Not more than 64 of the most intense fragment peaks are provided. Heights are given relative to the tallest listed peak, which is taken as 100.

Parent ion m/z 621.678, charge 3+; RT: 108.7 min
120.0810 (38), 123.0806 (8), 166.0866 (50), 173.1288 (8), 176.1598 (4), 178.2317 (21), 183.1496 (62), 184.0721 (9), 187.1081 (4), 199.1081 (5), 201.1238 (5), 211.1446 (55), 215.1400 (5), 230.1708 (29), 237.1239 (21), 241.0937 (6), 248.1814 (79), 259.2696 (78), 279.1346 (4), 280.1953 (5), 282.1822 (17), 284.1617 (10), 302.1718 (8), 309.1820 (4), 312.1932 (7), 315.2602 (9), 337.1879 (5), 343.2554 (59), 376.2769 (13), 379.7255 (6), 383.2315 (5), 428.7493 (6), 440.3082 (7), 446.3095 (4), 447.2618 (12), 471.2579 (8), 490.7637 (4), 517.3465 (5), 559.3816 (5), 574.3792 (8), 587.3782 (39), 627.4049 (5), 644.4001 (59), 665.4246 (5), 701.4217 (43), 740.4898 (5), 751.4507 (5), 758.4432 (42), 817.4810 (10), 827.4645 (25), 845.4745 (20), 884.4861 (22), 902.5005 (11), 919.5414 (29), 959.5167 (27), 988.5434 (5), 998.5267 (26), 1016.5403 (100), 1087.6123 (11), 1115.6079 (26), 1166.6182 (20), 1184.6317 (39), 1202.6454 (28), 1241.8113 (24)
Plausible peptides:
* (tmt)-LPFGGGSGGGVSITPIAF, 0.99
Modifications: a TMT 6/10/11-plex tag on the N-terminus; Monoisotopic mass: 1862.0141 Da; Explained intensity: 72%; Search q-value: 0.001; Source protein: Uncharacterized spore protein YtfJ (ytfJ, O34806); Residues: 75-92; Taxon: Bacillus subtilis; Neutral mass: 1862.012 Da; Termini: one end was not made by the enzyme; Order not fixed by the main ion series: I13-T14, P15-I16
Interpreted peaks: 120.0810 = imm(F); 166.0866 = y1; 173.1288 = internal SI-CO; 183.1496 = internal PI-CO; 187.1081 = internal VS; 199.1081 = internal TP; 201.1238 = internal SI; 211.1446 = internal PI; 215.1400 = internal IT; 230.1708 = intact tag; 237.1239 = y2; 282.1822 = internal PIA; 284.1617 = internal SIT-H2O; 302.1718 = internal SIT; 312.1932 = internal ITP; 315.2602 = a1; 343.2554 = b1; 383.2315 = internal TPIA; 440.3082 = b2; 447.2618 = y4; 559.3816 = a3; 587.3782 = b3; 644.4001 = b4; 701.4217 = b5; 758.4432 = b6; 817.4810 = a7; 827.4645 = b7-H2O; 845.4745 = b7; 884.4861 = b8-H2O; 902.5005 = b8; 959.5167 = b9; 988.5434 = a10; 998.5267 = b10-H2O; 1016.5403 = b10; 1087.6123 = a11; 1115.6079 = b11; 1184.6317 = b12-H2O; 1202.6454 = b12

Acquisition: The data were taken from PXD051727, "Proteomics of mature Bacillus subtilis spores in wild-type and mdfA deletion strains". Source organism: Bacillus subtilis PY79. Sample details: strain: PY79; material: mature spores; extract: high pH reversed-phase peptide fraction; fraction: 8. Protein digestion was performed with trypsin. Recorded on Orbitrap Fusion.